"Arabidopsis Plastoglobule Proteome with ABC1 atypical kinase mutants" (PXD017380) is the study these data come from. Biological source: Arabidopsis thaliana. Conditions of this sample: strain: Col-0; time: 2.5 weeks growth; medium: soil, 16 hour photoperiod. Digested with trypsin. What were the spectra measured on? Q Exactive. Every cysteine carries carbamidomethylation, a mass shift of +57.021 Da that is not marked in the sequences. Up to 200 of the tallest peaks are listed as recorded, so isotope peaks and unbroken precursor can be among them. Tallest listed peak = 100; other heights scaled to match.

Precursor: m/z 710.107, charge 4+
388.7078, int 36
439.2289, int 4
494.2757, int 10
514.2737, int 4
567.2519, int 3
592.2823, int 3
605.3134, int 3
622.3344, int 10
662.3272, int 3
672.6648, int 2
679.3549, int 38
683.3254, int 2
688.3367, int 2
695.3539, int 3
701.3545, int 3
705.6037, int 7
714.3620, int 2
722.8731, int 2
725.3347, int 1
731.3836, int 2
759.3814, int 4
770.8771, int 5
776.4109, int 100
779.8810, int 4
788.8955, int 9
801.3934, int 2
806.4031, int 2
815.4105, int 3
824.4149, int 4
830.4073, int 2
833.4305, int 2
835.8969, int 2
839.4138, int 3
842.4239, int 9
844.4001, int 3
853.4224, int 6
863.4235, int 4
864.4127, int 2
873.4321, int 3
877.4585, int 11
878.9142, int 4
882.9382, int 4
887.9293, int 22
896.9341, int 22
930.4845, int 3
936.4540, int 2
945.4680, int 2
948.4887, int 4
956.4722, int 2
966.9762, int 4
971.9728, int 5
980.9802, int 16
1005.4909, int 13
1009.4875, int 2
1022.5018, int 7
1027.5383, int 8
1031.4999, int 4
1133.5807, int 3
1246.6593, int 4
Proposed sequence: YAGQFKFYKLNTDESPATPGQYGVR (prob. 99%)
Mods: none
Molecular formula: C130H189N33O39
Share of listed intensity explained: 87%
Bond coverage: 16 of 24
Precursor neutral mass: 2836.399 Da
Residues the ladder does not order: Y1-F5, N11-T12, Y22-R25
Peak assignments: y7²⁺ at 388.7078; y8²⁺ at 439.2289; y4 at 494.2757; y10-H2O²⁺ at 514.2737; b5 at 567.2519; y5-NH3 at 605.3134; y5 at 622.3344; y6-NH3 at 662.3272; y6 at 679.3549; b6 at 695.3539; parent-H2O⁴⁺ at 705.6037; b12-NH3²⁺ at 722.8731; b12²⁺ at 731.3836; y7-NH3 at 759.3814; y7 at 776.4109; b13-H2O²⁺ at 779.8810; b13²⁺ at 788.8955; b7-H2O at 824.4149; b7 at 842.4239; b14-H2O²⁺ at 844.4001; b14²⁺ at 853.4224; y8 at 877.4585; b15-H2O²⁺ at 887.9293; b15²⁺ at 896.9341; y9-H2O at 930.4845; b16-H2O²⁺ at 936.4540; b16²⁺ at 945.4680; y9 at 948.4887; b17-H2O²⁺ at 971.9728; b17²⁺ at 980.9802; b8 at 1005.4909; b18-H2O²⁺ at 1022.5018; y10-H2O at 1027.5383; b18²⁺ at 1031.4999; b9 at 1133.5807; b10 at 1246.6593